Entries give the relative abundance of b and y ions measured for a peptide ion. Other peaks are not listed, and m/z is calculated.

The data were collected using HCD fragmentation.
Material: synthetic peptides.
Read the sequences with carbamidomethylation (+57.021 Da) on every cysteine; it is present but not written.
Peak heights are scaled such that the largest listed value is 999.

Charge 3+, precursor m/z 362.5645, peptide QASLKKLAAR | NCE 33
175.119 567 [y1+]
215.642 23 [y4++]
246.156 175 [y2+]
279.690 62 [y5++]
317.193 845 [y3+]
343.737 169 [y6++]
400.279 37 [y7++]
430.277 999 [y4+]
443.795 110 [y8++]
479.314 43 [y9++]
558.372 580 [y5+]
686.467 145 [y6+]

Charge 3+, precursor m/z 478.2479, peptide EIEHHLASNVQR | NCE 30
175.119 286 [y1+]
243.134 64 [b2+]
303.178 237 [y2+]
380.193 106 [b6++]
402.246 186 [y3+]
415.711 73 [b7++]
462.754 378 [y8++]
516.289 334 [y4+]
531.284 262 [y9++]
595.805 259 [y10++]
603.321 999 [y5+]
652.347 148 [y11++]
674.358 563 [y6+]
787.442 242 [y7+]
924.501 184 [y8+]

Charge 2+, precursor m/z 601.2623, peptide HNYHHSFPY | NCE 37
182.081 90 [y1+]
252.109 197 [b2+]
279.134 999 [y2+]
345.149 137 [b5++]
388.665 235 [b6++]
415.172 221 [b3+]
426.202 45 [y3+]
462.199 28 [b7++]
552.231 368 [b4+]
650.293 15 [y5+]
689.290 80 [b5+]
776.322 70 [b6+]
787.352 15 [y6+]
923.391 52 [b7+]

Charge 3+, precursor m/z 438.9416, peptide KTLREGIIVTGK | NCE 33
147.113 328 [y1+]
202.629 5 [y4++]
204.134 595 [y2+]
230.150 9 [b2+]
250.171 6 [b4++]
259.171 10 [y5++]
305.182 704 [y3+]
343.203 18 [b6++]
399.745 103 [b7++]
404.250 307 [y4+]
456.287 120 [b8++]
486.795 25 [y9++]
499.335 24 [b4+]
505.821 25 [b9++]
517.334 139 [y5+]
543.338 273 [y10++]
556.345 6 [b10++]
584.856 114 [b11++]
593.861 999 [y11++]
628.378 9 [b5+]
630.419 6 [y6+]
685.399 49 [b6+]
687.440 26 [y7+]
798.483 177 [b7+]
816.483 22 [y8+]
911.567 130 [b8+]
972.584 10 [y9+]
1010.636 17 [b9+]

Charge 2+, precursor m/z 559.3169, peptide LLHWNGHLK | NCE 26
147.113 345 [y1+]
227.175 114 [b2+]
260.197 239 [y2+]
364.234 999 [b3+]
429.722 45 [b7++]
454.277 277 [y4+]
550.314 208 [b4+]
568.320 34 [y5+]
858.437 41 [b7+]
971.521 80 [b8+]

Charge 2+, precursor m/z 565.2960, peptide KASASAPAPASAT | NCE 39
120.066 165 [y1+]
191.103 137 [y2+]
200.139 25 [b2+]
258.642 7 [b6++]
278.135 25 [y3+]
287.171 28 [b3+]
307.169 85 [b7++]
342.687 38 [b8++]
349.172 9 [y4+]
358.208 44 [b4+]
391.214 111 [b9++]
426.732 21 [b10++]
445.241 43 [b5+]
446.225 159 [y5+]
516.278 288 [b6+]
613.330 58 [b7+]
614.314 22 [y7+]
684.367 999 [b8+]
772.384 5 [y9+]
781.420 13 [b9+]
852.457 85 [b10+]
939.489 31 [b11+]
1010.527 8 [b12+]